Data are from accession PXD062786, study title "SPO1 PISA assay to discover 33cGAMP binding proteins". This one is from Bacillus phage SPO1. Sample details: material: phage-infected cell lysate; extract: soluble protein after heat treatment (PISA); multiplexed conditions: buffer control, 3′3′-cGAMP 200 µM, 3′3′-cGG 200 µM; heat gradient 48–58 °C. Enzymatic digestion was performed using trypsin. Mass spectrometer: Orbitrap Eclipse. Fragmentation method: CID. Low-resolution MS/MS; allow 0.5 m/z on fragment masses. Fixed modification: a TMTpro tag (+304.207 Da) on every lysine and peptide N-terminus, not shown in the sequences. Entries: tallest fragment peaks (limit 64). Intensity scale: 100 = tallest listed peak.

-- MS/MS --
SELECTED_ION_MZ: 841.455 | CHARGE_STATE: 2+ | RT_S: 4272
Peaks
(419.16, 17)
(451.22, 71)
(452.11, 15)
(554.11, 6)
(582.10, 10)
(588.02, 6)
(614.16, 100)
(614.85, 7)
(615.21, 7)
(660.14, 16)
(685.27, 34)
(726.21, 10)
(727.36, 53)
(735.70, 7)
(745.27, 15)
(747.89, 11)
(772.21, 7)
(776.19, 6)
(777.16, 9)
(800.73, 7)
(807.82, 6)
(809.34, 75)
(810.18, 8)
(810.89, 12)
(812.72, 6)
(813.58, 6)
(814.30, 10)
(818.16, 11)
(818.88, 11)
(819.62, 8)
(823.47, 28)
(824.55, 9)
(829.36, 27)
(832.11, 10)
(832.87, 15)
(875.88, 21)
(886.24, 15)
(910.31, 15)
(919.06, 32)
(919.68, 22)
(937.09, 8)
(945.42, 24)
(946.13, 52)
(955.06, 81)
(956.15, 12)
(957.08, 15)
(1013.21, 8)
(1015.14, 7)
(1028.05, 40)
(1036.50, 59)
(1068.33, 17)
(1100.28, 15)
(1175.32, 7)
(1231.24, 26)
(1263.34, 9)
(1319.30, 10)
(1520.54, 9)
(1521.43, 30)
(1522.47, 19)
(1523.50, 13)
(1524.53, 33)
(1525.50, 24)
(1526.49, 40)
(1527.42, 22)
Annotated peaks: {"451.22": "y1 +K", "614.16": "y2 +Y", "727.36": "y3 +I", "1013.21": "y6 +GND", "1100.28": "y7 +S", "1263.34": "y8 +Y", "419.16": "b1 +N", "582.10": "b2 +Y", "726.21": "b4 +SG", "955.06": "b6 +ND", "1068.33": "b7 +I", "1231.24": "b8 +Y", "937.09": "b6-H2O", "554.11": "a2", "832.11": "p-H2O++", "452.11": "y1 isotope", "956.15": "b6 isotope"}
Candidate: NYSGNDIYK
Assignment confidence: firm
Mods: only the fixed ones; Chemical formula: C63[13C]14H118N14[15N]4O23; Explained intensity: 35%; Backbone bonds with an ion: 7 of 8; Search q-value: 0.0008; Observed mass: 1680.895 Da; Stretches of unproven order: N5-D6